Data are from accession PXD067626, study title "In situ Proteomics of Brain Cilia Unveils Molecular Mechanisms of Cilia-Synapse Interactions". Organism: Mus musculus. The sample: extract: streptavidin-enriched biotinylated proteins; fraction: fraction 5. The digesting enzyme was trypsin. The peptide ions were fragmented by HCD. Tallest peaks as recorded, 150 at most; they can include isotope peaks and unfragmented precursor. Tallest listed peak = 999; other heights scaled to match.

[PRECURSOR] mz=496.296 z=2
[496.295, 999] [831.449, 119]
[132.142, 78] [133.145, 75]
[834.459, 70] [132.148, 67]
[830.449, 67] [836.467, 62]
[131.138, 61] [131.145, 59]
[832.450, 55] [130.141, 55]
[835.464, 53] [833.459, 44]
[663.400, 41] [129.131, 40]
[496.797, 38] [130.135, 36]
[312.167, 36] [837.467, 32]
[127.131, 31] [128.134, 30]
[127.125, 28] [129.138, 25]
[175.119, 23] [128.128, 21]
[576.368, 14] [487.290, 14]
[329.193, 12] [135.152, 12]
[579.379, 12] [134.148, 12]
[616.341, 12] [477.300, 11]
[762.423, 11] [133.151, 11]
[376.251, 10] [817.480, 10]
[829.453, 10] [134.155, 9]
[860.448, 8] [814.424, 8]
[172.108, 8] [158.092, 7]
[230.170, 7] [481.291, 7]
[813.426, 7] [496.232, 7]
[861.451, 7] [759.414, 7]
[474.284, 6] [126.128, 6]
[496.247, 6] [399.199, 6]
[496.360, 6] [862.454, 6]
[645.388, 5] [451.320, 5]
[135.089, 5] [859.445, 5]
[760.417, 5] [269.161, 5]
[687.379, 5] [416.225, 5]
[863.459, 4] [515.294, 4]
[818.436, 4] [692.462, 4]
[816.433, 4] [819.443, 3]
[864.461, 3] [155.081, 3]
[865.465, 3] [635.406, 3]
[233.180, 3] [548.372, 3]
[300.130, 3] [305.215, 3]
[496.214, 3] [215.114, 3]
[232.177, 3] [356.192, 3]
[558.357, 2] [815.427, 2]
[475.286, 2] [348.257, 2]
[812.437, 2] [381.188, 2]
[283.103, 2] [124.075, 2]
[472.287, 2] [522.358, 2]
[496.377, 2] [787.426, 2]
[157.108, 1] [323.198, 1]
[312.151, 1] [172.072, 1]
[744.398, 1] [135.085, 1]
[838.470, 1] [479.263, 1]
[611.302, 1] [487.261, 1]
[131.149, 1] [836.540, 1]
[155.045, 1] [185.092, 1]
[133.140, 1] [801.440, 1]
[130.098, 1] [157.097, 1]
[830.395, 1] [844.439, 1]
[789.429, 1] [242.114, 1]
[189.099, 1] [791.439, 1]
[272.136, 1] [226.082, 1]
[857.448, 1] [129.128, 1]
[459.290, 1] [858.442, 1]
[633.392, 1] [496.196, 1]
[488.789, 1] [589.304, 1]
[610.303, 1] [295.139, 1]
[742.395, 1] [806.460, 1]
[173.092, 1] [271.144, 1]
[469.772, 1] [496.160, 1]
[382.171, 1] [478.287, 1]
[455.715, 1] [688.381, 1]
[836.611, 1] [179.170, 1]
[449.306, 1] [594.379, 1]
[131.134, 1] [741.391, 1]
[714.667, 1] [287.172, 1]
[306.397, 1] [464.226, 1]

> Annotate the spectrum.
126.128 is reporter ion, 127.125 is reporter ion, 127.131 is reporter ion, 128.128 is reporter ion, 128.134 is reporter ion, 129.128 is reporter ion, 129.131 is reporter ion, 129.138 is reporter ion, 130.135 is reporter ion, 130.141 is reporter ion, 131.134 is reporter ion, 131.138 is reporter ion, 131.145 is reporter ion, 131.149 is reporter ion, 132.142 is reporter ion, 132.148 is reporter ion, 133.140 is reporter ion, 133.145 is reporter ion, 133.151 is reporter ion, 134.148 is reporter ion, 134.155 is reporter ion, 135.152 is reporter ion, 157.108 is y1-H2O, 158.092 is y1-NH3, 175.119 is y1, 215.114 is y2-NH3, 242.114 is internal SPG, 305.215 is whole tag, 312.167 is y3-NH3, 329.193 is y3, 348.257 is a1, 376.251 is b1, 399.199 is y4-NH3, 416.225 is y4, 449.306 is a2, 459.290 is b2-H2O, 477.300 is b2, 487.290 is precursor-H2O^2+, 496.295 is precursor^2+, 496.797 is precursor^2+ M+1, 515.294 is y5, 548.372 is a3, 558.357 is b3-H2O, 576.368 is b3, 616.341 is y6, 635.406 is a4, 645.388 is b4-H2O, 663.400 is b4, 817.480 is b6

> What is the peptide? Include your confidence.
(tmtpro)-ATVSPGR, confident

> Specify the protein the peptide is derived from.
Transmembrane protein 177 (Tmem177, Q8BPE4), residues 304 to 310.

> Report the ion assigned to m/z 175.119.
m/z 175.119 is due to y1, that is, the last residue (R), charge 1+.

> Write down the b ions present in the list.
b1, b2, b3, b4 and b6.